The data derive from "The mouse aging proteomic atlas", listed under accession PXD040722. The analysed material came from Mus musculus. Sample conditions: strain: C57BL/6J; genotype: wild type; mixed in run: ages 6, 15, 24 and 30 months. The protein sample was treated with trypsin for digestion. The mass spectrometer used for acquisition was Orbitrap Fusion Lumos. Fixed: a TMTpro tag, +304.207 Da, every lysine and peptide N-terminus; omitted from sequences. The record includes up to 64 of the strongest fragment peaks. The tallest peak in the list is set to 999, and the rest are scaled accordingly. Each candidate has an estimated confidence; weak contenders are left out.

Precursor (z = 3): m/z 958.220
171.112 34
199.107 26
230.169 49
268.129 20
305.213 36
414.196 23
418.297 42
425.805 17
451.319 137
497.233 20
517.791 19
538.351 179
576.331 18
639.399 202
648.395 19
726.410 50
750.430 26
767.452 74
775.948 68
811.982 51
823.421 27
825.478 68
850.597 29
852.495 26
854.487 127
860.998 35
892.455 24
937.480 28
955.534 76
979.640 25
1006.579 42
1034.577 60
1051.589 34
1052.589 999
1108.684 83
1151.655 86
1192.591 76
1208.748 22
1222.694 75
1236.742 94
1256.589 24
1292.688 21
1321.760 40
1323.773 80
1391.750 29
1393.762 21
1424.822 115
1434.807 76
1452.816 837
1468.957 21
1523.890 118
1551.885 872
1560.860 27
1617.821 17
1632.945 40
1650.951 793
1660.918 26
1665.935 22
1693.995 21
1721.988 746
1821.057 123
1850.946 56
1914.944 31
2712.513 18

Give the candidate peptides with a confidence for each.
LKEEQSEVVAVPTSQTSK (confident, 99%)

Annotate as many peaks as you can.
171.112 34 int. VA
199.107 26 int. PT
230.169 49 ?
268.129 20 ?
305.213 36 cleaved tag
414.196 23 int. PTSQ
418.297 42 b1
425.805 17 b2(2+)
451.319 137 y1
497.233 20 ?
517.791 19 y7-H2O(2+)
538.351 179 y2
576.331 18 y8(2+)
639.399 202 y3
648.395 19 ?
726.410 50 ?
750.430 26 y4-NH3
767.452 74 y4
775.948 68 ?
811.982 51 ?
823.421 27 ?
825.478 68 ?
850.597 29 b2
852.495 26 b10-H2O(2+)
854.487 127 y5
860.998 35 ?
892.455 24 ?
937.480 28 ?
955.534 76 y6
979.640 25 b3
1006.579 42 ?
1034.577 60 y7-H2O
1051.589 34 ?
1052.589 999 y7
1108.684 83 b4
1151.655 86 y8
1192.591 76 ?
1208.748 22 a5
1222.694 75 y9
1236.742 94 b5
1256.589 24 ?
1292.688 21 ?
1321.760 40 y10
1323.773 80 b6
1391.750 29 ?
1393.762 21 ?
1424.822 115 a7
1434.807 76 b7-H2O
1452.816 837 b7
1468.957 21 ?
1523.890 118 a8
1551.885 872 b8
1560.860 27 ?
1617.821 17 ?
1632.945 40 b9-H2O
1650.951 793 b9
1660.918 26 ?
1665.935 22 ?
1693.995 21 a10
1721.988 746 b10
1821.057 123 b11
1850.946 56 ?
1914.944 31 ?
2712.513 18 ?

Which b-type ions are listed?
b1, b2, b3, b4, b5, b6, b7, b8, b9, b10 and b11.